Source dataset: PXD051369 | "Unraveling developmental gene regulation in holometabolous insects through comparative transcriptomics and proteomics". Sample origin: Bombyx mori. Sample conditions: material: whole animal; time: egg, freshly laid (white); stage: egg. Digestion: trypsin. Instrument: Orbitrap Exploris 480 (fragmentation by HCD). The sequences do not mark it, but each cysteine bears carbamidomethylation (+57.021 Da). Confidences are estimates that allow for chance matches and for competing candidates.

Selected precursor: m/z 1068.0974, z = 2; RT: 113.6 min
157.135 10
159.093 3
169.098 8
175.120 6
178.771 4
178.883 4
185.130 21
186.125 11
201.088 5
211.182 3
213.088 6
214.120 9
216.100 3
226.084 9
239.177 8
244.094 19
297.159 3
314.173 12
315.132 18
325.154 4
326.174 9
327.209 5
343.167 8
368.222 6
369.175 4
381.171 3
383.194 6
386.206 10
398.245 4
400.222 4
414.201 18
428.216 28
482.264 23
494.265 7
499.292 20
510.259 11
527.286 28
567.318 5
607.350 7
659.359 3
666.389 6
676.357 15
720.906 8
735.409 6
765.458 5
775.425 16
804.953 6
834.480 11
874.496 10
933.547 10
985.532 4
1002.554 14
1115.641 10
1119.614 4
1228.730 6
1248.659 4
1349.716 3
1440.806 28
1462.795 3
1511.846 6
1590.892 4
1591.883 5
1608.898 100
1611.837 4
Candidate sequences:
1. LAENVPAPDIIQVVGEETLK	strong, 90%
Modified residues: none | Elemental formula: C95H159N23O32 | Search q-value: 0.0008 | From protein: protein disulfide-isomerase (A0A8R1WL22) | Position in protein: 257-276 | Measured neutral mass: 2134.180 Da
Peak identities: 676.357 -> y6; 775.425 -> y7; 874.496 -> y8; 1002.554 -> y9; 1115.641 -> y10; 1228.730 -> y11; 1440.806 -> y13; 720.906 -> y13^2; 1511.846 -> y14; 1608.898 -> y15; 804.953 -> y15^2; 185.130 -> b2; 314.173 -> b3; 428.216 -> b4; 527.286 -> b5; 985.532 -> y9-17; 1590.892 -> y15-18; 1591.883 -> y15-17; 510.259 -> b5-17; 157.135 -> a2; 400.222 -> a4; 499.292 -> a5; 169.098 -> int PA; 186.125 -> int NV-28; 201.088 -> int AE; 213.088 -> int PD; 214.120 -> int NV; 216.100 -> int EN-28; 226.084 -> int EN-18; 244.094 -> int EN; 315.132 -> int AEN; 325.154 -> int ENV-18; 326.174 -> int PDI; 343.167 -> int ENV; 414.201 -> int AENV; 494.265 -> int PAPDI; 567.318 -> int PDIIQ; 607.350 -> int PAPDII; 666.389 -> int PDIIQV